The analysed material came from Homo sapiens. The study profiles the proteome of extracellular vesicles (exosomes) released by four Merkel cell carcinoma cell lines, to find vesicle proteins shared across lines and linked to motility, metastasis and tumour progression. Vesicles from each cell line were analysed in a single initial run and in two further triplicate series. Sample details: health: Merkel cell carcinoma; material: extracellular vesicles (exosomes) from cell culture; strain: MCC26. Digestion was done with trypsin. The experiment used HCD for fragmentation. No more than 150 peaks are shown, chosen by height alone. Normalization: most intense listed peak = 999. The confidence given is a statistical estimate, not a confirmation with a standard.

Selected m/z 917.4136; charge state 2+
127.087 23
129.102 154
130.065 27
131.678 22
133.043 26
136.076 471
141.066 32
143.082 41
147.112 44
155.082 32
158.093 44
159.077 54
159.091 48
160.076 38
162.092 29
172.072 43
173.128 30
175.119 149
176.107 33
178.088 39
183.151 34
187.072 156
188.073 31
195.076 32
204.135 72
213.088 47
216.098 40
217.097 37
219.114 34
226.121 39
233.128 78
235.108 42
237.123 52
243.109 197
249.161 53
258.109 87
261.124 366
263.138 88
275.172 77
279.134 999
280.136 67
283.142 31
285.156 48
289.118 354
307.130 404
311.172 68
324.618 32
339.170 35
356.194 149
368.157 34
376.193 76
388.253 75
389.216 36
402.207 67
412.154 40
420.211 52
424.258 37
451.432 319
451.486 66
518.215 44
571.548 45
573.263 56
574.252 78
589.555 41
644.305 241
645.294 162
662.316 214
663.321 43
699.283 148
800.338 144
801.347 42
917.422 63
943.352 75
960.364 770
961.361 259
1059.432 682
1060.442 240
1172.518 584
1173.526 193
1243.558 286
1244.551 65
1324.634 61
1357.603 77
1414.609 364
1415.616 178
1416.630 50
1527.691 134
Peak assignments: 175.119: y1; 376.193: y4; 699.283: y6; 800.338: y7; 960.364: y8; 1059.432: y9; 1172.518: y10; 1243.558: y11; 1357.603: y12; 1414.609: y13; 1527.691: y14; 307.130: b2; 420.211: b3; 662.316: b6; 158.093: y1-17; 943.352: y8-17; 289.118: b2-18; 402.207: b3-18; 573.263: b5-18; 574.252: b5-17; 644.305: b6-18; 645.294: b6-17; 279.134: a2; 917.422: precursor^2; 172.072: internal-GN; 243.109: internal-GNA; 285.156: internal-LGN; 356.194: internal-LGNA; 133.043: imm(C(cam)); 136.076: imm(Y); 280.136: a2 M+1; 663.321: b6 M+1; 801.347: y7 M+1; 961.361: y8 M+1; 1060.442: y9 M+1; 1173.526: y10 M+1; 1244.551: y11 M+1; 1415.616: y13 M+1; 1416.630: y13 M+2
Best candidate: [Acetyl]-TYLGNALVC[Carbamidomethyl]TC[Carbamidomethyl]YGGSR (very high)
Mods: acetylation on the N-terminus, carbamidomethylation on C9 and carbamidomethylation on C11 | Error: -3.2 ppm | Share of listed intensity explained: 74% | Bond coverage: 11 of 15 | Protein match: Fibronectin (FN1, P02751) | Species: Homo sapiens | Stretches of unproven order: T1-Y2, C11-Y12, G13-S15